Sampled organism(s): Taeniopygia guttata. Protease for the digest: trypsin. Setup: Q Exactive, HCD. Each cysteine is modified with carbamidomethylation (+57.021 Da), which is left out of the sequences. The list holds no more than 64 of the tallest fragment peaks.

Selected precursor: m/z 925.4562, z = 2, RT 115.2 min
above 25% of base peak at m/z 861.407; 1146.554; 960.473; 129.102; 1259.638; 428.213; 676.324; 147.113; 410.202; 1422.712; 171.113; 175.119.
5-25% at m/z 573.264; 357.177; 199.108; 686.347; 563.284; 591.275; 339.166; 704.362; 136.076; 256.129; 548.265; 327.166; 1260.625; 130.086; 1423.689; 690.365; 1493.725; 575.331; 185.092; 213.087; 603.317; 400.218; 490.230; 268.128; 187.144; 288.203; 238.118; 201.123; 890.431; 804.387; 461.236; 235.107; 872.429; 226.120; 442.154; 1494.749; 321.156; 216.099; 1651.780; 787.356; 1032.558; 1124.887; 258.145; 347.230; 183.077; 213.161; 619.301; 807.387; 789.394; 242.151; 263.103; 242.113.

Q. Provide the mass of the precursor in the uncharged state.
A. 1848.898 Da, obtained as 2 × (m/z − 1.00728).

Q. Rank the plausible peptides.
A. TPSAAYLWVGQGASNAEK
Chance of being right: 99%

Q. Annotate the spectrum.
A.
y9: 861.407
y11: 1146.554
y10: 960.473
y1-H2O: 129.102
y12: 1259.638
b5: 428.213
y7: 676.324
y1: 147.113
b5-H2O: 410.202
y13: 1422.712
a2: 171.113
b6-H2O: 573.264
b4: 357.177
b2: 199.108
b7-H2O: 686.347
a6: 563.284
b6: 591.275
b4-H2O: 339.166
b7: 704.362
immonium Y: 136.076
int. PSA: 256.129
y5: 548.265
int. PSAA: 327.166
y1-NH3: 130.086
y14: 1493.725
int. PS: 185.092
int. PSAAYL: 603.317
a5: 400.218
int. PSAAY: 490.230
b3-H2O: 268.128
int. PSA-H2O: 238.118
b8: 890.431
y8: 804.387
y4: 461.236
int. AY: 235.107
b8-H2O: 872.429
int. GAS: 216.099
y8-NH3: 787.356
a3: 258.145
y6: 619.301

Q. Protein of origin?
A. Gelsolin (GSN, A0A674GU47), residues 591 to 608.

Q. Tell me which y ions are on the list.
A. y1, y4, y5, y6, y7, y8, y9, y10, y11, y12, y13 and y14.

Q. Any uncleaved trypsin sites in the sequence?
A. No.